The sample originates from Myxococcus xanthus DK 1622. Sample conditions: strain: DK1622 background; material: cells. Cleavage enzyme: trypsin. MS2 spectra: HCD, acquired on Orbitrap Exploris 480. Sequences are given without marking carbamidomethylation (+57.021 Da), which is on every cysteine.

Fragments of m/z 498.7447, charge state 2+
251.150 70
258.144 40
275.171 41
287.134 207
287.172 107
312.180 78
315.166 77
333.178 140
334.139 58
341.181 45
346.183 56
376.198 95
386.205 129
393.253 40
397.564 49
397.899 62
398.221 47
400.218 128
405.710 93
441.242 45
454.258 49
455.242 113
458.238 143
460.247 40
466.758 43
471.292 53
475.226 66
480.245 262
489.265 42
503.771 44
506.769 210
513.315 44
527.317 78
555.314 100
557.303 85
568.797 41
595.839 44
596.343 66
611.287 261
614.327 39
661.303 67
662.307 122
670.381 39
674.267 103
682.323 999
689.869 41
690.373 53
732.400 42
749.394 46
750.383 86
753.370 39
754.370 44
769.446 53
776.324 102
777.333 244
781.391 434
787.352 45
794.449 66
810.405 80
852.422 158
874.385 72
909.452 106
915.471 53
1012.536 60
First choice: SGAVAMFGEK, 99%
PTMs: none; Backbone bonds with an ion: 7 of 9; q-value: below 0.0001; Species: Myxococcus xanthus; Observed mass: 995.475 Da
Assignments: 258.14 y2-18, 287.17 a4, 315.17 b4, 333.18 y3, 386.21 b5, 480.25 y4, 611.29 y5, 682.32 y6, 781.39 y7, 852.42 y8, 909.45 y9
Likely also present: AFDWEGNR (2+, m/z 497.72): 334.14 b3, 346.18 y3, 475.23 y4, 661.30 y5